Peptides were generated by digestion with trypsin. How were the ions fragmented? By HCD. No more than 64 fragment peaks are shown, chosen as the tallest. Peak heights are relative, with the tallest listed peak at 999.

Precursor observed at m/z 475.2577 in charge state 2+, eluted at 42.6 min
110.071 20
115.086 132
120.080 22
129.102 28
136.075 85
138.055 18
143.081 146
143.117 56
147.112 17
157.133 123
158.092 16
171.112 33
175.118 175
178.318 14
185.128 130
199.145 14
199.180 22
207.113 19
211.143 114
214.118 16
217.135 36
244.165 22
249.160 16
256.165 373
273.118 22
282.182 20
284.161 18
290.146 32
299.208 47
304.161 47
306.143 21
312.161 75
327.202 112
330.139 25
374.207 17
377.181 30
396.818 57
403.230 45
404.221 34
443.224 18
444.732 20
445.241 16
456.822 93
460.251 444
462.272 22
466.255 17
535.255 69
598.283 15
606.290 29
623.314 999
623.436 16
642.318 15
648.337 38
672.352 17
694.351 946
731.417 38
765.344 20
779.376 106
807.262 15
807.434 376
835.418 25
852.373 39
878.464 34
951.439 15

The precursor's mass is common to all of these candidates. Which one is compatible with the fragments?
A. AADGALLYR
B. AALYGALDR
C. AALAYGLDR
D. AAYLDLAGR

Answer: C (AALAYGLDR). Match counts for b and y ions: 5 for A, 9 for B, 13 for C and 6 for D.

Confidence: 99%
Peak identities:
623.314	y(5)
694.351	y(6)
460.251	y(4)
807.434	y(7)
256.165	b(3)
175.118	y(1)
143.081	b(2)
115.086	a(2)
185.128	AL internal
157.133	AL-CO internal
327.202	b(4)
136.075	immonium Y
312.161	y(5) 2+
143.117	GL-CO internal
299.208	a(4)
403.230	y(3)
404.221	y(7) 2+
878.464	y(8)
171.112	GL internal
290.146	y(2)
606.290	y(5)-NH3
273.118	y(2)-NH3
443.224	y(4)-NH3
466.255	precursor-H2O 2+
158.092	y(1)-NH3